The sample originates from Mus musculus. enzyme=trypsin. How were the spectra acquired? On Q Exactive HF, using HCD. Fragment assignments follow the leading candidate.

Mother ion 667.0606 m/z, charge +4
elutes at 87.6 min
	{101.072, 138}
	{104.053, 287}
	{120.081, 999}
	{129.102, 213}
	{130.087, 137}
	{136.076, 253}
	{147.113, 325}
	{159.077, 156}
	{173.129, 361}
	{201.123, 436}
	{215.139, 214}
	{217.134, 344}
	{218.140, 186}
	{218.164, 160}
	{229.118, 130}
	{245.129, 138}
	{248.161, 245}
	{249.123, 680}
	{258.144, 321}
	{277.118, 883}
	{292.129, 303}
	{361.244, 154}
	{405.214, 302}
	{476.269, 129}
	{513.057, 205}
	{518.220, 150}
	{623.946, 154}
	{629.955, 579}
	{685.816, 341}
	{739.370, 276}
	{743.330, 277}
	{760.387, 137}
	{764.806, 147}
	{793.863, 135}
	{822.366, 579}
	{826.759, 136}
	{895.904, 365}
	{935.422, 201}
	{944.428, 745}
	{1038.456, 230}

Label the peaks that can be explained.
* 147.113 = y1
* 248.161 = y2
* 361.244 = y3
* 476.269 = y4
* 685.816 = y12++
* 743.330 = y13++
* 793.863 = y14++
* 822.366 = y15++
* 895.904 = y16++
* 944.428 = y17++
* 629.955 = y17+++
* 1038.456 = y19++
* 277.118 = b2
* 129.102 = y1-H2O
* 130.087 = y1-NH3
* 935.422 = y17-H2O++
* 249.123 = a2
* 159.077 = internal GT
* 173.129 = internal TV-CO
* 201.123 = internal TV
* 215.139 = internal IT
* 217.134 = internal PF-CO
* 229.118 = internal DI
* 245.129 = internal PF
* 258.144 = internal TVG
* 104.053 = immonium M
* 120.081 = immonium F

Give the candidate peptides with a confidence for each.
FEITVGMPFGTN[Deamidated]GNRGHEEDDITK 0.98

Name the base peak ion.
The annotation at m/z 120.081 is immonium F, which stands for the immonium ion of phenylalanine.

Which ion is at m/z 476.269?
The peak at m/z 476.269 is y4: the last 4 residues (DITK), charge 1+.